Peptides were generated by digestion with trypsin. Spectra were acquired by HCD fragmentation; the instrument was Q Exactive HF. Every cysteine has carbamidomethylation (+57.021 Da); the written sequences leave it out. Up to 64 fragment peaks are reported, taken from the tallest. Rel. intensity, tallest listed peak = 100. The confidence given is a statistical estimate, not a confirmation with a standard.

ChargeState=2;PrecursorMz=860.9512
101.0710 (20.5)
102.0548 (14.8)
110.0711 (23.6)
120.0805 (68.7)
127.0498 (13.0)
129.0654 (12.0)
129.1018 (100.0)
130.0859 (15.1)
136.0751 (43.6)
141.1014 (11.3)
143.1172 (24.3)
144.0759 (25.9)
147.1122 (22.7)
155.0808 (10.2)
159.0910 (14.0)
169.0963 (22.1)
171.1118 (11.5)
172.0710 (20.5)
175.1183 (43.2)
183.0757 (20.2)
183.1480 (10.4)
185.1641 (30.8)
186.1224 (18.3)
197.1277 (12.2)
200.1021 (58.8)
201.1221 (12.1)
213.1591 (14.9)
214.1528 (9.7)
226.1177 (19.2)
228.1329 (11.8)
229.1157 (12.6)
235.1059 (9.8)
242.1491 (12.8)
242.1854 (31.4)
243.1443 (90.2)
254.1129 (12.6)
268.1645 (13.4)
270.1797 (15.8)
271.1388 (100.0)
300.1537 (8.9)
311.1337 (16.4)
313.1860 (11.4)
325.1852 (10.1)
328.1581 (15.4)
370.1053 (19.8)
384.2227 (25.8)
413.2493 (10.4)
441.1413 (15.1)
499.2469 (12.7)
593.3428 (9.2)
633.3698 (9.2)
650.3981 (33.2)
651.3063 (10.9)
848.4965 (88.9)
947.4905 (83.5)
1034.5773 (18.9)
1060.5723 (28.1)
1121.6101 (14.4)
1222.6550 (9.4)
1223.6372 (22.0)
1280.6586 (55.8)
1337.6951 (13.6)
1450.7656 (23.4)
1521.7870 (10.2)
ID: AQAGIGYLPQEASIFR
Est. probability: 99%
Mods: none | Elemental formula: C78H121N21O23 | Calculated mass: 1719.8944 Da | Precursor mass error: -3.8 ppm | Cleavages seen: 9 of 15 | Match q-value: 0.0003 | Measured neutral mass: 1719.888 Da
Peak annotations:
  271.1388 b3
  243.1443 a3
  947.4905 y8
  120.0805 imm. F
  200.1021 b2
  1280.6586 y11
  136.0751 imm. Y
  175.1183 y1
  1060.5723 y9
  143.1172 internal GI-CO
  1450.7656 y13
  1223.6372 y10
  101.0710 imm. Q
  183.0757 b2-NH3
  226.1177 internal PQ
  311.1337 b4-NH3
  328.1581 b4
  102.0548 imm. E
  242.1491 internal AGI
  254.1129 b3-NH3
  201.1221 internal SI
  129.0654 internal AG
  228.1329 internal GIG
  171.1118 internal GI
  1521.7870 y14
  593.3428 y5